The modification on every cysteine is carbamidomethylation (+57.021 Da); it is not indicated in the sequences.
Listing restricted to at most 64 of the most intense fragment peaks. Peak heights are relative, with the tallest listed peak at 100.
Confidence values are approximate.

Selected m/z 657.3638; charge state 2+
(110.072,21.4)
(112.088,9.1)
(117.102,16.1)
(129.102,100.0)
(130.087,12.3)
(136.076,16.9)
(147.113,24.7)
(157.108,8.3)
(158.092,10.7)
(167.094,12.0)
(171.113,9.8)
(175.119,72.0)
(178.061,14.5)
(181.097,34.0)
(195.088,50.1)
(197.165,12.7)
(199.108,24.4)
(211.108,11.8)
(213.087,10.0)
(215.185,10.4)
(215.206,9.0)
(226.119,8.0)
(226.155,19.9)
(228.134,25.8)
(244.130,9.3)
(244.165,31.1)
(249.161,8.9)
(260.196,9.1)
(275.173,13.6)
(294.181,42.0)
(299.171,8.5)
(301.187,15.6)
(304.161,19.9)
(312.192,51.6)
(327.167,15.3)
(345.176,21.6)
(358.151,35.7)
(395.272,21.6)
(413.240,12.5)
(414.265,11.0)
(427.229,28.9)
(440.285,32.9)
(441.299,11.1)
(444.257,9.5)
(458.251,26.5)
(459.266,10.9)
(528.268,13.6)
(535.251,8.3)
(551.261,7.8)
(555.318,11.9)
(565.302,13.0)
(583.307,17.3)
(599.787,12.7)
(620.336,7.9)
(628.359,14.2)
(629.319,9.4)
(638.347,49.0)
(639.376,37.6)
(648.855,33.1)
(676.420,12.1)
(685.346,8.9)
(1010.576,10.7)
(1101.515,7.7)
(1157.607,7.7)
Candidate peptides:
- RIVEVVQGEER, 0.70
Annotated peaks: 112.088 is Imm-R-NH3; 157.108 is y1-H2O; 158.092 is y1-NH3; 175.119 is y1; 304.161 is y2; 648.855 is parent-NH3++; 1010.576 is b9; 1157.607 is y10

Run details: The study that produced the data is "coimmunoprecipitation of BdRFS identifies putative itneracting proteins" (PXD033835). This sample is of Brachypodium distachyon origin. Sample conditions: material: leaf; health: healthy; extract: co-immunoprecipitation eluate, in-gel trypsin digest. Digestion of the proteins employed trypsin. Spectra were recorded on Q Exactive HF using HCD fragmentation.